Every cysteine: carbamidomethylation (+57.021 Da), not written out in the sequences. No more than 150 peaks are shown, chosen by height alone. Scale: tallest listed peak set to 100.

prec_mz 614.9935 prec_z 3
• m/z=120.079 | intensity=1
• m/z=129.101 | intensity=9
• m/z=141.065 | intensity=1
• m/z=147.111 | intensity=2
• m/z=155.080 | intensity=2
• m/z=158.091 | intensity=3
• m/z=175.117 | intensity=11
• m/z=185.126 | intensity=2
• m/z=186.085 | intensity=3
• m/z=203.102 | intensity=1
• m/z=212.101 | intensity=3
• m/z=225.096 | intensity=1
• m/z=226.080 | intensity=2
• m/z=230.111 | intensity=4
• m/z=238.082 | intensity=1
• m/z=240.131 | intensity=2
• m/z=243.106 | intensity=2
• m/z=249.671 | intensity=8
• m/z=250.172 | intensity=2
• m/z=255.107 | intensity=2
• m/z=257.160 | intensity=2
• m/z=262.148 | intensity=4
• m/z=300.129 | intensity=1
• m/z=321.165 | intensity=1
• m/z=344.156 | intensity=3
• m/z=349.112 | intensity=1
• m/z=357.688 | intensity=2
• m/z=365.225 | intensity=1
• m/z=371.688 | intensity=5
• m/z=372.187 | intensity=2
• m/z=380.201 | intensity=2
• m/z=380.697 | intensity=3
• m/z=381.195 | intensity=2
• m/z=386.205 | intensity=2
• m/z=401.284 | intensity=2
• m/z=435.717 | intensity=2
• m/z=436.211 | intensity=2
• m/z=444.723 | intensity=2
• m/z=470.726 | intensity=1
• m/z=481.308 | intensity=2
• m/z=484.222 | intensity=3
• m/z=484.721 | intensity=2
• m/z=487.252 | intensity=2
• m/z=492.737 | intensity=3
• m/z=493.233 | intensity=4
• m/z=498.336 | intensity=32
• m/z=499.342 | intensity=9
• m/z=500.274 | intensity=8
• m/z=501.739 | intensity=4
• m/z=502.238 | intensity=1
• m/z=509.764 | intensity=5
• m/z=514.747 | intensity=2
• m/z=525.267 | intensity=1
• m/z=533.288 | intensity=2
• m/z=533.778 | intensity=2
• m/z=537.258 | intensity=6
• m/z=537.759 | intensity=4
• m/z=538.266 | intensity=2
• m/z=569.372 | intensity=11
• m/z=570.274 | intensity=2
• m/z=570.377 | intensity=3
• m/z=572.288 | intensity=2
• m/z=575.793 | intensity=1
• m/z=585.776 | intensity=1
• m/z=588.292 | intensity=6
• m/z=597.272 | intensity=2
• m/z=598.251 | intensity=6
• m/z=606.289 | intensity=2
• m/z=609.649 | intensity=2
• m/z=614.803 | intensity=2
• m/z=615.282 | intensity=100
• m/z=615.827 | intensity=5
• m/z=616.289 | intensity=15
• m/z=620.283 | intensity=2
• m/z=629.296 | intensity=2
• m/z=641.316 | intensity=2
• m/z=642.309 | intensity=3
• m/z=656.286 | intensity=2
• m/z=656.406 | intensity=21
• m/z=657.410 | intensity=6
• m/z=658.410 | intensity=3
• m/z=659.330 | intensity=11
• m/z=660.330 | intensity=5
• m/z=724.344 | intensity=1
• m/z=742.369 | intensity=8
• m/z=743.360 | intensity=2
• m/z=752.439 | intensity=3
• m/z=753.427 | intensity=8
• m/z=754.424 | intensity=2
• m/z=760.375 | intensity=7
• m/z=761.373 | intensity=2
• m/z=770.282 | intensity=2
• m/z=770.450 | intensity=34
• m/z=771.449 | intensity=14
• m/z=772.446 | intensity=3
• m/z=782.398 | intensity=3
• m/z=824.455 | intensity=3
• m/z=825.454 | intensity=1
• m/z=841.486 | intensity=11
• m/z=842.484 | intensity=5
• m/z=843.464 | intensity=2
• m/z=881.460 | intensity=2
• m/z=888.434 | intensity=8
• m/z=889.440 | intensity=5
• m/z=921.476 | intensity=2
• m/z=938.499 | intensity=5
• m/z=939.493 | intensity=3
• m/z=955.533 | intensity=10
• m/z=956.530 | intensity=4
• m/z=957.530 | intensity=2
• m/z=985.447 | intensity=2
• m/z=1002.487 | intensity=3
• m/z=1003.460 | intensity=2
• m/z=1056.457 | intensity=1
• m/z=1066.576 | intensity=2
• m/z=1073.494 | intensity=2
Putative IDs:
1. KQETTATQNANSAPLLR - 0.99
Calculated monoisotopic mass: 1841.9595 Da
Mass error: -0.5 ppm
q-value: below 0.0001
Species: Caenorhabditis elegans
Measured neutral mass: 1841.959 Da
Order taken from the database: none
Interpreted peaks:
120.079 b2-H2O^2
158.091 y1-NH3
175.117 y1
186.085 internal-NA
203.102 internal-TT
212.101 internal-TQ-H2O
230.111 internal-TQ
240.131 b2-NH3
243.106 internal-QN
249.671 y4^2
250.172 y4^2 13C
257.160 b2
300.129 internal-NAN
321.165 b6-H2O^2
344.156 internal-TQN
371.688 b7-H2O^2
372.187 b7-H2O^2 13C
380.697 b7^2
381.195 b7^2 13C
386.205 b3
401.284 y3
435.717 b8-H2O^2
436.211 b8-NH3^2
444.723 b8^2
481.308 y4-NH3
487.252 b4
492.737 b9-H2O^2
493.233 b9-NH3^2
498.336 y4
499.342 y4 13C
501.739 b9^2
502.238 b9^2 13C
533.288 y10-H2O^2
533.778 y10-NH3^2
537.258 b10^2
537.759 b10^2 13C
569.372 y5
570.274 b5-H2O
570.377 y5 13C
572.288 y16^3
585.776 b11-NH3^2
588.292 b5
629.296 b12-NH3^2
641.316 b6-H2O
642.309 b6-NH3
656.406 y6
657.410 y6 13C
658.410 y6 13C2
659.330 b6
660.330 b6 13C
742.369 b7-H2O
743.360 b7-NH3
752.439 y7-H2O
753.427 y7-NH3
754.424 y7-NH3 13C
760.375 b7
761.373 b7 13C
770.450 y7
771.449 y7 13C
772.446 y7 13C2
824.455 y8-NH3
825.454 y8-NH3 13C
841.486 y8
842.484 y8 13C
888.434 b8
889.440 b8 13C
938.499 y9-NH3
955.533 y9
956.530 y9 13C
957.530 y9 13C2
985.447 b9-NH3
1002.487 b9
1066.576 y10-NH3
1073.494 b10

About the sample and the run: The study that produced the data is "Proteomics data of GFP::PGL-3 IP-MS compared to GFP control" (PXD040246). Taxonomy: Caenorhabditis elegans. The sample: material: embryos; treatment: heat stress (26 °C); extract: GFP-Trap immunoprecipitation. Enzyme used for proteolysis: trypsin. Mass spectrometer Orbitrap Exploris 480, fragmentation HCD.